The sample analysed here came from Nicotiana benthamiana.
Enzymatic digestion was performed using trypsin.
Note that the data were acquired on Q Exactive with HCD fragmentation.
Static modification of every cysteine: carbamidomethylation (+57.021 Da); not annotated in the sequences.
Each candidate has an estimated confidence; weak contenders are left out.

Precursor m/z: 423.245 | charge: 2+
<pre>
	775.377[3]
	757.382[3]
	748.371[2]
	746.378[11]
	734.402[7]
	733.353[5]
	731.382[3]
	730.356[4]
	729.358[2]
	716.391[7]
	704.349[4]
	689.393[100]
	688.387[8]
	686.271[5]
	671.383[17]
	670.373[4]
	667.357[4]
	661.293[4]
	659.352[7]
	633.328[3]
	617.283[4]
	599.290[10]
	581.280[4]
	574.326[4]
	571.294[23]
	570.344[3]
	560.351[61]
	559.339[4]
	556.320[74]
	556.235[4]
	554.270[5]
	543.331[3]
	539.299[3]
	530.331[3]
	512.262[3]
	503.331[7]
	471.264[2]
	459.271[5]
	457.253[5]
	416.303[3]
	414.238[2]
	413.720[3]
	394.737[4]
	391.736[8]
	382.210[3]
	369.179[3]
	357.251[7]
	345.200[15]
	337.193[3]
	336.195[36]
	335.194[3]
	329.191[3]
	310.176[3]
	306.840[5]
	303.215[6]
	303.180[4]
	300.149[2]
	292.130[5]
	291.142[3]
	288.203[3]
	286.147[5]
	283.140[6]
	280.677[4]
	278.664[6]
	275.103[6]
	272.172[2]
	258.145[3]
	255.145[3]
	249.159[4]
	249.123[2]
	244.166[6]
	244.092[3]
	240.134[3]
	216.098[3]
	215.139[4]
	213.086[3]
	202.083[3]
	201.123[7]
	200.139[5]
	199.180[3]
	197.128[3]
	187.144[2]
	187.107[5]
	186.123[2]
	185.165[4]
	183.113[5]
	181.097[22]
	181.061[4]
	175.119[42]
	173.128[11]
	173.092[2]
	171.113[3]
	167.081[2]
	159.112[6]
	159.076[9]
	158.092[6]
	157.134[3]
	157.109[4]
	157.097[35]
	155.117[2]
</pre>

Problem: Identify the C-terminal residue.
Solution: R, arginine.

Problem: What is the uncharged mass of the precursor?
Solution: Applying (m/z − 1.00728) × 2 yields 844.475 Da.

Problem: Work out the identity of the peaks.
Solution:
  175.12 y1+ +R
  303.22 y2+ +K
  416.30 y3+ +L
  503.33 y4+ +S
  560.35 y5+ +G
  280.68 y5++
  689.39 y6+ +E
  345.20 y6++
  394.74 y7++ +V
  157.10 b2+ +GV
  336.20 b7++
  157.11 y1-H2O+
  158.09 y1-NH3+
  543.33 y5-NH3+
  258.15 a3+
  414.24 precursor-H2O++
  173.13 int. SL-CO
  183.11 int. SL-H2O
  201.12 int. SL

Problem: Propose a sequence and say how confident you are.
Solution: GVEGSLKR (prob. 99%)

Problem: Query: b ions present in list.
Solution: b2 and b7.

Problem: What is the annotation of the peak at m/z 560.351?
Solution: The ion observed at m/z 560.351 is y5+. It represents the last 5 residues (GSLKR), charge 1+.